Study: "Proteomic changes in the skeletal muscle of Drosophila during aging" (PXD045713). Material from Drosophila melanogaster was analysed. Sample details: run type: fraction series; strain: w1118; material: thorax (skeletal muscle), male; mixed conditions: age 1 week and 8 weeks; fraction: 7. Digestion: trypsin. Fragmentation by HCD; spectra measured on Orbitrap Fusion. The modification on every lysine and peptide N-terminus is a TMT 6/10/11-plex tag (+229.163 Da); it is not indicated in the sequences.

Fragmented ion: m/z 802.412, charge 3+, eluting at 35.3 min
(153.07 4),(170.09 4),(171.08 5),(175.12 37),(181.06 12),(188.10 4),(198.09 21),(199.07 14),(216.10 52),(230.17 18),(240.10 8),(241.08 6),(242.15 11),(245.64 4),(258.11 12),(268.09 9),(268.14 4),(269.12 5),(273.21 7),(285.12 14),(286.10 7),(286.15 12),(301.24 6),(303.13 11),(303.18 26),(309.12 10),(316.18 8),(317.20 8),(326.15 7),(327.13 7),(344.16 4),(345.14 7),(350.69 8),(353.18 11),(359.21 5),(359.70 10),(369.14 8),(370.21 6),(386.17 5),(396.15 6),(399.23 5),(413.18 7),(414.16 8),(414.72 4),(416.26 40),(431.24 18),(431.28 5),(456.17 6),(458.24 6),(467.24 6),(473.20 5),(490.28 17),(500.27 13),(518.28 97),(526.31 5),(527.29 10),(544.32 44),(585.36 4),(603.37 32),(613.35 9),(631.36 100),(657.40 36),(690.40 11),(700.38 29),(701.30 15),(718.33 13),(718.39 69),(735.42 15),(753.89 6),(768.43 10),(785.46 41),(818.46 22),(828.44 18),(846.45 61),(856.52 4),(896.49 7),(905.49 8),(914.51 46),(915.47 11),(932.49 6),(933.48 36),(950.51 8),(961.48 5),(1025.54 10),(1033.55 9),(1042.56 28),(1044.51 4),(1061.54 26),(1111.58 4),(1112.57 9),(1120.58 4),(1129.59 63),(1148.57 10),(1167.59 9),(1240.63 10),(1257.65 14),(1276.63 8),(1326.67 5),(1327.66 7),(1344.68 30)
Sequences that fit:
- SNSLSQSQSQSQEQLQLQR | 0.99
Modified residues: only the fixed ones
Formula: C94[13C]4H166N31[15N]O38
Calculated mass: 2404.2145 Da
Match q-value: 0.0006
From protein: Accessory gland protein Acp36DE (Acp36DE, Q9V3R1)
Residues: 529-547
Neutral mass: 2404.214 Da
Residues whose order the peaks leave open: none
Ions assigned:
- 631.36: b4
- 518.28: b3
- 718.39: b5
- 1129.59: y9
- 846.45: b6
- 216.10: int SQ
- 914.51: y7
- 544.32: y4
- 785.46: y6
- 416.26: y3
- 175.12: y1
- 657.40: y5
- 933.48: b7
- 603.37: a4
- 1344.68: y11
- 700.38: b5-H2O
- 1042.56: y8
- 303.18: y2
- 1061.54: b8
- 818.46: a6
- 198.09: int SQ-H2O
- 230.17: tag ion
- 431.24: b2
- 828.44: b6-H2O
- 490.28: a3
- 285.12: int SQS-H2O
- 1257.65: y10
- 500.27: b3-H2O
- 258.11: int QE
- 286.15: y2-NH3
- 915.47: b7-H2O
- 242.15: int QL
- 690.40: a5
- 303.13: int SQS
- 527.29: y4-NH3
- 1025.54: y8-NH3
- 1148.57: b9
- 1240.63: y10-NH3
- 768.43: y6-NH3
- 1112.57: y9-NH3
- 613.35: b4-H2O
- 1033.55: a8
- 240.10: int QE-H2O
- 1276.63: b10
- 317.20: b1
- 905.49: a7
- 327.13: int SQE-H2O
- 896.49: y7-H2O
- 1327.66: y11-NH3
- 345.14: int SQE
- 326.15: int QSQ-H2O
- 370.21: int QLQ
- 399.23: y3-NH3
- 386.17: int QEQ
- 473.20: int QSQE
- 526.31: y4-H2O
- 1326.67: y11-H2O
- 1111.58: y9-H2O
- 188.10: int SQ-CO
- 344.16: int QSQ
- 1044.51: b8-NH3
- 1120.58: a9